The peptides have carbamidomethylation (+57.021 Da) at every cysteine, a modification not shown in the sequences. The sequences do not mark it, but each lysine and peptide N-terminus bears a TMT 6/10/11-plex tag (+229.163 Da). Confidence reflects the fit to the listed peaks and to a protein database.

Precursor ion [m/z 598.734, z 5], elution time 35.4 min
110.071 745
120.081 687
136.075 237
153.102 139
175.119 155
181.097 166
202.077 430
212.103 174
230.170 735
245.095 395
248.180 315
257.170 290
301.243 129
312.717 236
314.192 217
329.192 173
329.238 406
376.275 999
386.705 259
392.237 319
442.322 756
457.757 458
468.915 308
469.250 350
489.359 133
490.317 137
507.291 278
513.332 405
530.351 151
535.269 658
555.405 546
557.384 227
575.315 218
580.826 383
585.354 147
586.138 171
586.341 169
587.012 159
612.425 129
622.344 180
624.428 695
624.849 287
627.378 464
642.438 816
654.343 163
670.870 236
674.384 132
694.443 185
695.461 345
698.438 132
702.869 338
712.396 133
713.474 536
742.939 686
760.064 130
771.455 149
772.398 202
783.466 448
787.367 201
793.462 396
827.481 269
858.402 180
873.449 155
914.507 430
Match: VILSAPSKDDTPM[Oxidation]FVMGVNHK - high
Monoisotopic mass: 2988.6385 Da; Explained intensity: 69%
Interpreted peaks: 110.07 is imm(H), 120.08 is imm(F), 230.17 is intact tag, 245.10 is int PM[Oxidation], 257.17 is y2(2+), 301.24 is a1, 314.19 is y3(2+), 329.24 is b1, 376.28 is y1, 392.24 is y5(2+), 442.32 is b2, 457.76 is y6(2+), 468.92 is y10(3+), 469.25 is y10(3+) iso1, 507.29 is y7(2+), 513.33 is y2, 555.41 is b3, 580.83 is y8(2+), 622.34 is y9-CH4SO(2+), 624.43 is b4-H2O, 627.38 is y3, 642.44 is b4, 654.34 is y9(2+), 670.87 is y10-CH4SO(2+), 695.46 is b5-H2O, 702.87 is y10(2+), 713.47 is b5, 742.94 is b10(2+), 772.40 is int PSKDD, 783.47 is y5, 793.46 is b11(2+), 873.45 is int PSKDDT, 914.51 is y6

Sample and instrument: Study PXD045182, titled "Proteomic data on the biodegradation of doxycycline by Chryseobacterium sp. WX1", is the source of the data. Species sampled: Chryseobacterium sp. P567. Recorded for this sample: strain: WX1; material: cells; time: 24 h; medium: doxycycline degradation medium. The proteins were cleaved with trypsin. The peptide ions were fragmented by HCD; the mass spectrometer was Orbitrap Exploris 480.